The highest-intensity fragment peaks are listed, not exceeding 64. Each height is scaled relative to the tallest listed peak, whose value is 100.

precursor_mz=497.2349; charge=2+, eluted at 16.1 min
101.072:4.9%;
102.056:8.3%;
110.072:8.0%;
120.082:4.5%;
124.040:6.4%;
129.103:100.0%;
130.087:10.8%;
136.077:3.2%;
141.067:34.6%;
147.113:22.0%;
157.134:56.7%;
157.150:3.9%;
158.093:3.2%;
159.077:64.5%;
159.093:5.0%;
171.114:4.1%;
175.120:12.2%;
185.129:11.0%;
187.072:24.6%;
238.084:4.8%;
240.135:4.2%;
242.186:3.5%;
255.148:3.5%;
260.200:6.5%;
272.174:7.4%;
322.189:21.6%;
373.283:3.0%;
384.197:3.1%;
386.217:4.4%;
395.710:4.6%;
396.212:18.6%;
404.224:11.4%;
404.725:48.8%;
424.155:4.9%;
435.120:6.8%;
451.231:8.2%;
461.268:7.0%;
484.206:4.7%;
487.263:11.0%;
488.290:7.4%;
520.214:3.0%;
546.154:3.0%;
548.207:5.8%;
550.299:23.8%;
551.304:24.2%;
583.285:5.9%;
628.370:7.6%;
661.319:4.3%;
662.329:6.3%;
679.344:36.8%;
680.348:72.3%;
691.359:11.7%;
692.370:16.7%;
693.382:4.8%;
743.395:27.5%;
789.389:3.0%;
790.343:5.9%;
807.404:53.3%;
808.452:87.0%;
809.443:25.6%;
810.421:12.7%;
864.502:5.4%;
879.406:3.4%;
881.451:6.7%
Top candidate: GEDGM[+15.9949]DLIK
Est. probability: 99%
Also possible: none
Mods: oxidation on M5
Elemental formula: C40H68N10O17S
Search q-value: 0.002
Source protein: Transaldolase (C3Y92_19340, A0A4P6HR27)
Explained peaks: imm(E) (102.056) | y1-H2O (129.103) | y1-NH3 (130.087) | y1 (147.113) | a2 (159.077) | b2 (187.072) | y2-H2O (242.186) | y2 (260.200) | y3 (373.283) | y6-CH4SO (628.370) | y6 (692.370) | y7-CH4SO (743.395) | y7-H2O (789.389) | y7 (807.404)

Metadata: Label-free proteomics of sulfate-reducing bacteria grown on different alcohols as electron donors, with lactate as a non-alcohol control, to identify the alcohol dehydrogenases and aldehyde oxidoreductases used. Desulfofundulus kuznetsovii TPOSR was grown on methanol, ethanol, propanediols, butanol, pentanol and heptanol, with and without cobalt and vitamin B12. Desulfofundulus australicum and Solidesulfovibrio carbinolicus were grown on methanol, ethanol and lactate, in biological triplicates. Recorded for this sample: material: cells; genotype: wild type; treatment: electron donor: methanol; dose: 20 mM; medium: sulfate basal medium with cobalt and vitamin B12; time: mid-exponential phase. The peptides result from digestion with trypsin. MS instrument: Orbitrap Exploris 480 | fragmentation: HCD.